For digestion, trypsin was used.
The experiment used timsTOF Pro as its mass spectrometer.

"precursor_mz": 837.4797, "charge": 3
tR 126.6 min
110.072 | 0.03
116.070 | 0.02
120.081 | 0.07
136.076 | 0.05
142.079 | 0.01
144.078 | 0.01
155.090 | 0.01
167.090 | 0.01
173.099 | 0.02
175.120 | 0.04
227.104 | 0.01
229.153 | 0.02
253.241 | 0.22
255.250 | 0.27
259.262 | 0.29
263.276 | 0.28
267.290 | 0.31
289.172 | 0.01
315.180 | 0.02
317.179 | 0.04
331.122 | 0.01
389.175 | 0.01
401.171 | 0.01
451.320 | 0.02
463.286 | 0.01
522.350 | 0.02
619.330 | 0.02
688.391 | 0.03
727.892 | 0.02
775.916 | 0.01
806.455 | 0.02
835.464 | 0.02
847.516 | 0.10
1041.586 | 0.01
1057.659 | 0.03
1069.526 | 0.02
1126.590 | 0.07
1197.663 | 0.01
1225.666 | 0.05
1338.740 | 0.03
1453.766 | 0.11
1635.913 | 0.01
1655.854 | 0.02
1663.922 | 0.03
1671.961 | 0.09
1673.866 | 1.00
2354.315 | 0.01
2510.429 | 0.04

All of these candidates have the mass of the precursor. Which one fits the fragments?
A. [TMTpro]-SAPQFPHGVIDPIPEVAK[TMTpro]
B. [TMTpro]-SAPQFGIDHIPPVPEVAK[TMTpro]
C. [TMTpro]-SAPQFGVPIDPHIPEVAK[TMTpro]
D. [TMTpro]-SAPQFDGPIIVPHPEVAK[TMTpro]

A

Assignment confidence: 0.99
Interpreted peaks: Imm-H (110.07); Imm-F (120.08); y1 (451.32); b2 (463.29); y2 (522.35); b4 (688.39); b12^2+ (775.92); b5 (835.46); y5 (847.52); y7 (1057.66); b8 (1126.59); a9 (1197.66); b9 (1225.67); b10 (1338.74); b11 (1453.77); a13 (1635.91); b13 (1663.92); precursor (2510.43)